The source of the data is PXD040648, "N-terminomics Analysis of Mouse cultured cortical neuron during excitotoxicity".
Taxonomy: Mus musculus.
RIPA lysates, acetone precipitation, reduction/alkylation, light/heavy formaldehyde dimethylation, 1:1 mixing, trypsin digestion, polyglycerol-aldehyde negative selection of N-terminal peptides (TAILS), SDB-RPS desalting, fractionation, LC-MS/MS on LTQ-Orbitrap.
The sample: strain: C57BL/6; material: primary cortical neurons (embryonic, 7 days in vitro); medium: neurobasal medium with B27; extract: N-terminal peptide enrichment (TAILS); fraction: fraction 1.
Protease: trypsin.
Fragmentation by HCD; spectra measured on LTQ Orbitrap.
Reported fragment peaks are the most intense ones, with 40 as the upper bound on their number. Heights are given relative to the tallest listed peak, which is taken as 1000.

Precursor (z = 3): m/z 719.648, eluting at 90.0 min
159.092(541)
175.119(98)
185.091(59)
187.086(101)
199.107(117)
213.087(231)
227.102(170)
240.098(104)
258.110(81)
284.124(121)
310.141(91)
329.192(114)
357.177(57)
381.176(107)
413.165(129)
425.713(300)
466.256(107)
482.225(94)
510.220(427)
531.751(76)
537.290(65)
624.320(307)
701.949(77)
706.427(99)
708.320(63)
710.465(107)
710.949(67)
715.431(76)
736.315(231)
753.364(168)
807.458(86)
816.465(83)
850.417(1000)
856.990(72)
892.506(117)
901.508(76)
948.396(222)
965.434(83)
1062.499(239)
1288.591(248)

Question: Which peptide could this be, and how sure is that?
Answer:
1. [Acetyl]-MWPPDAEPEPDPESAHGPR (high)

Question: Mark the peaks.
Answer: 175.119 = y1, 329.192 = y3, 466.256 = y4, 537.290 = y5, 624.320 = y6, 753.364 = y7, 850.417 = y8, 425.713 = y8++, 965.434 = y9, 1062.499 = y10, 531.751 = y10++, 1288.591 = y12, 948.396 = b8-H2O, 185.091 = internal-PD-CO, 199.107 = internal-EP-CO, 213.087 = internal-PD, 227.102 = internal-EP, 284.124 = internal-PDA, 310.141 = internal-PPD, 381.176 = internal-PPDA, 413.165 = internal-PDAE, 510.220 = internal-PPDAE, 159.092 = immonium W

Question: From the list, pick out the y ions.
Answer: y1, y3, y4, y5, y6, y7, y8, y9, y10 and y12.

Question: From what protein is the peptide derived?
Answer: CKLF-like MARVEL transmembrane domain-containing protein 3 (Cmtm3, Q99LJ5), residues 1 to 19.

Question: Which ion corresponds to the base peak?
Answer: For m/z 850.417, the assignment is y8: the last 8 residues (PESAHGPR), charge 1+.

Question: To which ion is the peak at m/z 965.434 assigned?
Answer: Assignment for m/z 965.434: y9, i.e. the last 9 residues (DPESAHGPR), charge 1+.